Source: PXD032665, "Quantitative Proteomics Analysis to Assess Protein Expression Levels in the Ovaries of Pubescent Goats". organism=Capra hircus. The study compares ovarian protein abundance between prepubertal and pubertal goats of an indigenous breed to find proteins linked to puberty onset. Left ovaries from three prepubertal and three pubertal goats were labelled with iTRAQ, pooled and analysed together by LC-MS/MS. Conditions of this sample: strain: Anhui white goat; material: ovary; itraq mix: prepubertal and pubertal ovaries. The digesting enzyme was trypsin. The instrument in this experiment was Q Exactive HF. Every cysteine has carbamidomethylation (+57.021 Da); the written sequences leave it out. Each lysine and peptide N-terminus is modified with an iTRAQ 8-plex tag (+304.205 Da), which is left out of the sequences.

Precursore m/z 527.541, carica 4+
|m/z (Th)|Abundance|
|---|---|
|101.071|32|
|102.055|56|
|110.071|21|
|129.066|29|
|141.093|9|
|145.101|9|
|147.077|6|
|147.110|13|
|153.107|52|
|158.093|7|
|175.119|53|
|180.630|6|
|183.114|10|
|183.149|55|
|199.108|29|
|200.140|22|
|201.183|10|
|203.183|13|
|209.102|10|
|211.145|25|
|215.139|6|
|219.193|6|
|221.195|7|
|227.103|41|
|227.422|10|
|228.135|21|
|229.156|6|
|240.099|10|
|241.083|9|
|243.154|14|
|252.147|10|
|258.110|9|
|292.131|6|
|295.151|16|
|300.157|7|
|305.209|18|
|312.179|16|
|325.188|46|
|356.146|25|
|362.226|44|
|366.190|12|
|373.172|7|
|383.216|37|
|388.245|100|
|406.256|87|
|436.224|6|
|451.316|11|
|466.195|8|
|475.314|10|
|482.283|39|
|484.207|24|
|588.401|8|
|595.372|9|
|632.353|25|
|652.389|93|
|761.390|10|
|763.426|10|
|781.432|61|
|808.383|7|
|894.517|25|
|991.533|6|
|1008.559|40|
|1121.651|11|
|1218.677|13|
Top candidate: TPEEQPLNLEGLVAHR
Estimated probability: 99%
Alternatives: none in contention
Mods: only the fixed ones; Chemical formula: C85[13C]7H151N26[15N]O29; Matched intensity: 69%; Bond coverage: 13 of 15; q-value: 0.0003; Residues whose order the peaks leave open: P2-E3, Q5-P6
Identified fragments: {"101.071": "Imm-Q", "102.055": "Imm-E", "110.071": "Imm-H", "158.093": "y1-NH3", "175.119": "y1", "183.149": "PL-CO internal", "199.108": "PE-CO internal", "200.140": "LN-CO internal", "209.102": "AH internal", "211.145": "PL internal", "227.103": "PE internal", "228.135": "LN internal", "240.099": "EQ-H2O internal", "258.110": "EQ internal", "295.151": "y2-NH3", "300.157": "LEG internal", "312.179": "y2", "325.188": "PLN internal", "356.146": "PEE internal", "366.190": "y3-NH3", "383.216": "y3", "406.256": "b1", "475.314": "a2", "482.283": "y4", "484.207": "PEEQ internal", "595.372": "y5", "632.353": "b3", "652.389": "y6", "761.390": "b4", "763.426": "y7-H2O", "781.432": "y7", "894.517": "y8", "991.533": "y9-NH3", "1008.559": "y9", "1121.651": "y10"}